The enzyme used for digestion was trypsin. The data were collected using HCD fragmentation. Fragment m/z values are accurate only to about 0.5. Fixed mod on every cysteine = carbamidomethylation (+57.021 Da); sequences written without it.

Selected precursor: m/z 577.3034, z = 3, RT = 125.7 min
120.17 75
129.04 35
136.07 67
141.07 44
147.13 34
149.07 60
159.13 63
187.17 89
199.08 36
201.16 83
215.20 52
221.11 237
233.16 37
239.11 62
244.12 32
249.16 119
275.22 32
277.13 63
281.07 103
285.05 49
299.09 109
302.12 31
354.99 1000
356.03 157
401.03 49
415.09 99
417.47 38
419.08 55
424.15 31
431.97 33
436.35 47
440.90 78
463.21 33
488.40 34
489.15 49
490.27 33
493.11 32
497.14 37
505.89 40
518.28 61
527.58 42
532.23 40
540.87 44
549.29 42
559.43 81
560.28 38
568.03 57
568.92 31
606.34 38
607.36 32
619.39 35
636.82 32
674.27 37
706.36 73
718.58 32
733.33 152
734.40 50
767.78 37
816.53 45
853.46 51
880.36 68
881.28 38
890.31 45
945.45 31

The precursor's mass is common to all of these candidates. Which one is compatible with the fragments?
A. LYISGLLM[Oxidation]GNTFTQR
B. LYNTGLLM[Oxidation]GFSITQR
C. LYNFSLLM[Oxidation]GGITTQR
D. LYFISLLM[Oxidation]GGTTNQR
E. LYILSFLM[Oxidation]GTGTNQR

D, that is, LYFISLLM[Oxidation]GGTTNQR. Count the b and y ions that match: 1 for A, 3 for B, 2 for C, 9 for D and 7 for E.

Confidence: 0.99
Peak assignments: 120.17 = immonium F, 136.07 = immonium Y, 249.16 = a2, 277.13 = b2, 424.15 = b3, 518.28 = y4, 606.34 = b5-H2O, 619.39 = y5, 733.33 = y7, 734.40 = y7 M+1, 880.36 = y8, 881.28 = y8 M+1